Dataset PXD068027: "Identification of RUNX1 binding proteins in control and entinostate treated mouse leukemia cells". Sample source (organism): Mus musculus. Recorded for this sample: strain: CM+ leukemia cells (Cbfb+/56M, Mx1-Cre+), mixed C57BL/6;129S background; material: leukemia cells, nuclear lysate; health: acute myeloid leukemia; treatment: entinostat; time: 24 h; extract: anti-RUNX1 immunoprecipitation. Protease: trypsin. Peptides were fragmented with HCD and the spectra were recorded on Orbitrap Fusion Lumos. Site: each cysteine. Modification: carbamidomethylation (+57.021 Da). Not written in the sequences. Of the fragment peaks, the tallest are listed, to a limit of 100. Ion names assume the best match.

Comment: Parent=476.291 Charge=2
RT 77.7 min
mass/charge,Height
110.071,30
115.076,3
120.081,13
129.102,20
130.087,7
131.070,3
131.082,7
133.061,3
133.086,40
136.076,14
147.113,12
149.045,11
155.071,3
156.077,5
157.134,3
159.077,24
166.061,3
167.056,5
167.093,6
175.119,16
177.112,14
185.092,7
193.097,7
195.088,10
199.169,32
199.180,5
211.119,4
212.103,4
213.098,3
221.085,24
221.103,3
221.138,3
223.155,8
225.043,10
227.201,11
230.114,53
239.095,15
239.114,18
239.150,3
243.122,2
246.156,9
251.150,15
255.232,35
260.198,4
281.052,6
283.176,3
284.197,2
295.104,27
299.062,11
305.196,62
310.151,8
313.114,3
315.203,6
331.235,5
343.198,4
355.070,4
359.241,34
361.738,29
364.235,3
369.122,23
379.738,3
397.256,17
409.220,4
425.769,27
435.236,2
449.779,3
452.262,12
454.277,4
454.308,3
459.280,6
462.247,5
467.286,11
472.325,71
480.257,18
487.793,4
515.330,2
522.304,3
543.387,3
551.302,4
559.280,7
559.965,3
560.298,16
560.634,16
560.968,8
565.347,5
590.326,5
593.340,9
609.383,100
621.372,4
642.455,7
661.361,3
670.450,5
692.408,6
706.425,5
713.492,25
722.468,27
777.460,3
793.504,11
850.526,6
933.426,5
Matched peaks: y1 at 175.119, y2 at 246.156, y3 at 359.241, y4 at 472.325, y5 at 609.383, y5++ at 305.196, y6 at 722.468, y6++ at 361.738, y7 at 793.504, y7++ at 397.256, y8 at 850.526, y8++ at 425.769, b2 at 159.077, b3 at 230.114, b4 at 343.198, b5 at 480.257, b6 at 593.340, b7 at 706.425, b8 at 777.460, b3-H2O at 212.103, b5-H2O at 462.247, a2 at 131.082, a4 at 315.203, a5 at 452.262, a6 at 565.347, parent-H2O++ at 467.286, internal-LH-CO at 223.155, internal-LH at 251.150, internal-LHI at 364.235, Imm-H at 110.071
Putative IDs:
* TGALHILAR (very strong, 99%)
Theoretical neutral mass: 950.5661 Da
Share of listed intensity explained: 51%
Backbone bonds with an ion: 8 of 8
Measured neutral mass: 950.567 Da